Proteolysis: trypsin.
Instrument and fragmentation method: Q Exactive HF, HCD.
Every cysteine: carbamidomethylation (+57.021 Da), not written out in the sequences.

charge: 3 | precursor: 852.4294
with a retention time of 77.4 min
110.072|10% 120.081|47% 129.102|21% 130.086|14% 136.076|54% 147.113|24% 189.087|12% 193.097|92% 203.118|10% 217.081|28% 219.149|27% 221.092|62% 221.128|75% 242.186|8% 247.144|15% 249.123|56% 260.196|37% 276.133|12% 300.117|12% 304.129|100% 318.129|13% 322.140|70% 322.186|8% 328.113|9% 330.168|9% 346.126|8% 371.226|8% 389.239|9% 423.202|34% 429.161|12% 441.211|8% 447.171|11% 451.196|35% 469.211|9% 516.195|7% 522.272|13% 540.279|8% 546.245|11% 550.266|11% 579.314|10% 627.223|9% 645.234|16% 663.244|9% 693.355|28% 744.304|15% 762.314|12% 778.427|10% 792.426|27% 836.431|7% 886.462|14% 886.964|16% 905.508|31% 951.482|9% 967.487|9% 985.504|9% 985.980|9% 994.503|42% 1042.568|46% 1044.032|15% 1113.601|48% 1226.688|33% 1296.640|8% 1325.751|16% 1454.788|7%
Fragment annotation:
imm. H: 110.072
imm. F: 120.081
y1-H2O+: 129.102
y1-NH3+: 130.086
imm. Y: 136.076
y1+: 147.113
internal SE-CO: 189.087
a2+: 193.097
internal SE: 217.081
internal FV-CO: 219.149
b2+: 221.092
internal TF-CO: 221.128
y2-H2O+: 242.186
internal FV: 247.144
internal TF: 249.123
y2+: 260.196
internal SET-H2O: 300.117
b3-H2O+: 304.129
internal SET: 318.129
b3+: 322.140
internal IAH: 322.186
internal ETD-H2O: 328.113
internal TEV: 330.168
internal ETD: 346.126
y3-H2O+: 371.226
y3+: 389.239
a4+: 441.211
internal ETDT: 447.171
b4-H2O+: 451.196
b4+: 469.211
b5-H2O+: 550.266
y4+: 579.314
y5+: 693.355
y13++: 778.427
y6+: 792.426
y15++: 886.462
y15++ iso1: 886.964
y7+: 905.508
y17-H2O++: 985.504
y17-NH3++: 985.980
y17++: 994.503
y8+: 1042.568
y18++: 1044.032
y9+: 1113.601
y10+: 1226.688
y11+: 1325.751
y12+: 1454.788
Potential peptides:
- GYTFVSETDTEVIAHLVNW[Trp->Kynurenin]ELK | fairly confident
Mods: oxidation to kynurenine on W19
Chemical formula: C116H175N27O38
Theoretical neutral mass: 2554.2591 Da
Neutral mass: 2554.266 Da